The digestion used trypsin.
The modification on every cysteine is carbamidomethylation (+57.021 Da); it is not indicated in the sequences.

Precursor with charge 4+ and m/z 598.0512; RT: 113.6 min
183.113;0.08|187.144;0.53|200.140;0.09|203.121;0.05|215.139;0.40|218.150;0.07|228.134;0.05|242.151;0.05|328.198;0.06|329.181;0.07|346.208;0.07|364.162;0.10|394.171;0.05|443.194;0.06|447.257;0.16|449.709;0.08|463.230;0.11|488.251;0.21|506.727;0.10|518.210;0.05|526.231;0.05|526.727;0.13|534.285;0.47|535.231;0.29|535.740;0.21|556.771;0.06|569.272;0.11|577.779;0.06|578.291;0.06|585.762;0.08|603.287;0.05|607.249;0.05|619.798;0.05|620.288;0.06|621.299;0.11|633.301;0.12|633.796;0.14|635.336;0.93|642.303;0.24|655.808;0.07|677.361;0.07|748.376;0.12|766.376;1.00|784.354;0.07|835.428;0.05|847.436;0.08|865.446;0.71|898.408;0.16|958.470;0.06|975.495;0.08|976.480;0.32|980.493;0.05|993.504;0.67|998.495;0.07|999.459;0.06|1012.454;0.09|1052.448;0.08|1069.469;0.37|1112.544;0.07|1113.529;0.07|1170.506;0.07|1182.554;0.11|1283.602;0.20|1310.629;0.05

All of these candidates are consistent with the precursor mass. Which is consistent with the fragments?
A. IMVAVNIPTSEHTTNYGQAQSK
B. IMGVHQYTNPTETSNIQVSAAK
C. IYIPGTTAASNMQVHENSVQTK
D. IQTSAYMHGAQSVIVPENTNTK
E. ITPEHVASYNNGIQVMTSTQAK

E: ITPEHVASYNNGIQVMTSTQAK.

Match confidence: 99%
Matched peaks:
  766.376 y7
  635.336 y6
  865.446 y8
  993.504 y9
  187.144 a2
  534.285 y5
  215.139 b2
  976.480 y9-NH3
  642.303 b12++
  488.251 y9-H2O++
  1283.602 b12
  447.257 y4
  633.796 b12-NH3++
  633.301 b12-H2O++
  621.299 internal PEHVAS
  463.230 internal PEHV
  364.162 internal PEH
  200.140 y2-H2O
  975.495 y9-H2O
  847.436 y8-H2O
  346.208 y3
  218.150 y2
  1112.544 b10
  329.181 y3-NH3
  1113.529 b21-NH3++
  998.495 b9
  677.361 b6
  328.198 y3-H2O
  578.291 b5
  556.771 b10++
  980.493 b9-H2O
  228.134 internal QV
  242.151 internal IQ
  835.428 b8